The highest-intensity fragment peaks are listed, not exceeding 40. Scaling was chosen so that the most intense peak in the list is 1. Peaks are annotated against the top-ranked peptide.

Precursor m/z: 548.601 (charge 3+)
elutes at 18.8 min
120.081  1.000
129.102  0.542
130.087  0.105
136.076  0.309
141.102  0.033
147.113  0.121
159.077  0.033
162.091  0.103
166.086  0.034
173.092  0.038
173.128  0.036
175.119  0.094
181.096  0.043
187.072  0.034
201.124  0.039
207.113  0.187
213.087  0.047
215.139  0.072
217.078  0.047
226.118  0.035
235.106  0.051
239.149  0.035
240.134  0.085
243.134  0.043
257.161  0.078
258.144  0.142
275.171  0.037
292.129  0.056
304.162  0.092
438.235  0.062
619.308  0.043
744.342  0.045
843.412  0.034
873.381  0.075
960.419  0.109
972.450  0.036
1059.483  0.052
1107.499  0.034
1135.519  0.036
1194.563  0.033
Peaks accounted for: y1 = 147.113, y2 = 275.171, y3 = 438.235, b2 = 235.106, b10 = 1107.499, y1-H2O = 129.102, y1-NH3 = 130.087, y2-H2O = 257.161, y2-NH3 = 258.144, b9-H2O = 960.419, a2 = 207.113, int YQ = 292.129, F immonium = 120.081, Y immonium = 136.076
Top candidate: FSEAMRQGAEVYQK
Reliability: 0.85
Elemental formula: C71H110N20O23S
Calculated monoisotopic mass: 1642.7773 Da
Matched intensity: 69%
Observed mass: 1642.781 Da

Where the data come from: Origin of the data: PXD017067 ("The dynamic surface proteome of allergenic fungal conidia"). Live conidia washed in ammonium bicarbonate, shaved with trypsin for 5 min, filtered and dried; secreted proteins purified by C4 SPE and digested. Nano-RSLC C18 reversed-phase, Q Exactive Plus/HF, positive mode, Top10 DDA with HCD. Sample details: organism: Alternaria alternata; material: resting conidia. Digestion was done with trypsin.